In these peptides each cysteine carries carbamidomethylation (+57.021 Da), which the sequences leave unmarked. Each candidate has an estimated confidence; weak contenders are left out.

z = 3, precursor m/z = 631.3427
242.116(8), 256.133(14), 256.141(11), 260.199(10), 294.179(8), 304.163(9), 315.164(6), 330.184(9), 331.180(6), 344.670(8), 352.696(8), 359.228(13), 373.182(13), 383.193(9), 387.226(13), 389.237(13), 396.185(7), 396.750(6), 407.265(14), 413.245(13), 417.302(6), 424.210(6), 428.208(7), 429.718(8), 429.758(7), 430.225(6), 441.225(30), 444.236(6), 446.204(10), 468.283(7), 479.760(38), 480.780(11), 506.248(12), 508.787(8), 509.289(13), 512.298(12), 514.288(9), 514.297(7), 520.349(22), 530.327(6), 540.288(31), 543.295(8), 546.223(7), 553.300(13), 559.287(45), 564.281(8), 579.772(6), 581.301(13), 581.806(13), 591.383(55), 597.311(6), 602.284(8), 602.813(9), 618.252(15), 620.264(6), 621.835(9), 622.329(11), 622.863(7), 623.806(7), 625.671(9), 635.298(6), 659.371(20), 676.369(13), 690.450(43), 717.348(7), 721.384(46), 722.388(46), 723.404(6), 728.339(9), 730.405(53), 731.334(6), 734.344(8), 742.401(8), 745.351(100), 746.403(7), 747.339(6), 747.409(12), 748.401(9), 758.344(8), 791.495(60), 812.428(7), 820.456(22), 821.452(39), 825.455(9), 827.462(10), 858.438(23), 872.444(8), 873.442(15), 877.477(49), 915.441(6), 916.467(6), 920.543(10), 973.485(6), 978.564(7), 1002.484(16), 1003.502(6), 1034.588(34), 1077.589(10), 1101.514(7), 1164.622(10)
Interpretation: KAMDIEGLGGETVALLFK
Conf.: 0.99
Modifications: none
Formula: C85H142N20O26S
Matched intensity: 36%
Measured neutral mass: 1891.006 Da
Order not shown by the fragments: K1-M3
Assignments: 294.179 (y2+), 407.265 (y3+), 520.349 (y4+), 591.383 (y5+), 690.450 (y6+), 791.495 (y7+), 920.543 (y8+), 1034.588 (y10+), 331.180 (b3+), 446.204 (b4+), 559.287 (b5+), 344.670 (b6++), 745.351 (b7+), 373.182 (b7++), 858.438 (b8+), 429.718 (b8++), 915.441 (b9+), 1101.514 (b11+), 873.442 (b17++), 480.780 (y9-NH3++), 508.787 (y10-H2O++), 509.289 (y10-NH3++), 728.339 (b7-NH3+), 625.671 (prec-NH3+++)

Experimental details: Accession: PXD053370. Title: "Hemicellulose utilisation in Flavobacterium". The sample originates from Flavobacterium sp. F52. Peptides were produced with trypsin as the protease. For these measurements the instrument was Orbitrap Fusion.